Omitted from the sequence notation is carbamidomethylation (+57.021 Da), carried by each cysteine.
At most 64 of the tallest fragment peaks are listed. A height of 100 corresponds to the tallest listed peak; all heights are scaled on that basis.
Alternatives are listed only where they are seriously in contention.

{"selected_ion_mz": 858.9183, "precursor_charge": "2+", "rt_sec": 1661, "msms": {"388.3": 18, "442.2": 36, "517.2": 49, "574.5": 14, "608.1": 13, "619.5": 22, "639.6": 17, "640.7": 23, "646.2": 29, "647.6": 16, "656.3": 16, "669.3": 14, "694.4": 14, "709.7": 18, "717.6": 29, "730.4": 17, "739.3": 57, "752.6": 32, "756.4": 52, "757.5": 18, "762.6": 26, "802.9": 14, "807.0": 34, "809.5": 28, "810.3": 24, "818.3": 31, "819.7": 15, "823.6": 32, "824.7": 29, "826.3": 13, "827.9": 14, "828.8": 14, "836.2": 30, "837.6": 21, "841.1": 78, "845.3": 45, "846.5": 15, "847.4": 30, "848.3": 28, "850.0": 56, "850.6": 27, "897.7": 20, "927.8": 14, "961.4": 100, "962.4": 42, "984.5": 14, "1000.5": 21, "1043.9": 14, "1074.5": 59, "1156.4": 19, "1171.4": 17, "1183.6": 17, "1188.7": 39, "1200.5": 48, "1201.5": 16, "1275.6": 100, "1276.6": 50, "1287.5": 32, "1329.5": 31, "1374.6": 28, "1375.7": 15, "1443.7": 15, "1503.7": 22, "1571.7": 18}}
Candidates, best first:
1. NVEVSNIDEAEELQK: 99%
Mods: none
Elemental formula: C71H117N19O30
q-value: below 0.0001
Protein: Arsenical pump-driving ATPase (arsA, A0AAC9W297)
Taxon: Eubacterium limosum
Measured neutral mass: 1715.822 Da
Residues the ladder does not order: N1-V2, D8-E9, L13-K15
Peak identities:
y11: 1275.6
y8: 961.4
y9: 1074.5
b7-NH3: 739.3
prec-H2O^2: 850.0
b7: 756.4
y11 isotope: 1276.6
y4: 517.2
b11: 1200.5
y8 isotope: 962.4
y10: 1188.7
b4: 442.2
y13^2: 752.6
b12: 1329.5
y5: 646.2
y12: 1374.6
y13: 1503.7
b9: 1000.5
b7 isotope: 757.5
y3: 388.3
b11-NH3: 1183.6
b11 isotope: 1201.5
y12 isotope: 1375.7

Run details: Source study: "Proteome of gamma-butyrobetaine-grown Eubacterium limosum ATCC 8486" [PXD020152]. The origin of the sample is Eubacterium limosum. Sample details: strain: ATCC 8486; genome: CP019962.1; material: cells; treatment: gamma-butyrobetaine as growth substrate; dose: 50 mM; medium: defined anaerobic low salt medium. The proteins had been digested by trypsin. Tandem mass spectra were obtained on Orbitrap Fusion. MS2 resolution: low (0.5 m/z tolerance).